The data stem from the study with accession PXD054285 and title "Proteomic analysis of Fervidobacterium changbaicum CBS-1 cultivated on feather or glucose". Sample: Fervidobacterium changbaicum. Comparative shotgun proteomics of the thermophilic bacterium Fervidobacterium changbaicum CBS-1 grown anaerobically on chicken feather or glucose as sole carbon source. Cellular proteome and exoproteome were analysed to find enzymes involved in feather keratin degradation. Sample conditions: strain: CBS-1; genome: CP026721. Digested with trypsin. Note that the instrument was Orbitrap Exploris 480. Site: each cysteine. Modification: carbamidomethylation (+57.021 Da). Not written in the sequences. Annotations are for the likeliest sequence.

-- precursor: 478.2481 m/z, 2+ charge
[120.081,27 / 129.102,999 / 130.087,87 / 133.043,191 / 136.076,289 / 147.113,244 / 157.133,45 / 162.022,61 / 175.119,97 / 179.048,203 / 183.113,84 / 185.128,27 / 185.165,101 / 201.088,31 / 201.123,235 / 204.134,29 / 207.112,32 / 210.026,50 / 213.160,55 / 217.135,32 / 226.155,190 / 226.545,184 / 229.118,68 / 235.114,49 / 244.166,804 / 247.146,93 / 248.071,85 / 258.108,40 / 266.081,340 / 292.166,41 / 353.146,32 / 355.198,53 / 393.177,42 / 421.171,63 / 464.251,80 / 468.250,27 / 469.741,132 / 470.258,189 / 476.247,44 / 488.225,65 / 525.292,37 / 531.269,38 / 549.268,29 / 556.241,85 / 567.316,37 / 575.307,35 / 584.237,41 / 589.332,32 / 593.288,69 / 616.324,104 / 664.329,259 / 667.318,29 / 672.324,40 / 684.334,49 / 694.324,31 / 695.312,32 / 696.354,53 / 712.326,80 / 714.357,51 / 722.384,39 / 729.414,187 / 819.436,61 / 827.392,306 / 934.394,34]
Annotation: 147.113 y1 +K; 244.166 y2 +P; 464.251 y4 +GY; 593.288 y5 +E; 664.329 y6 +A; 827.392 y7 +Y; 292.166 b2 +KY; 549.268 b5 +AEG; 712.326 b6 +Y; 129.102 y1-H2O; 130.087 y1-NH3; 226.155 y2-H2O; 694.324 b6-H2O; 684.334 a6; 258.108 internal-AEG; 421.171 internal-YAEG; 136.076 Y immonium
First choice: KYAEGYPK (prob. 0.99)
Mods: none | Elemental formula: C45H66N10O13 | Mass error: +0.6 ppm | Bonds covered: 7 of 7 | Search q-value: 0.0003 | From protein: Serine hydroxymethyltransferase (glyA, A0ABX5QPU7) | Position in protein: 51-58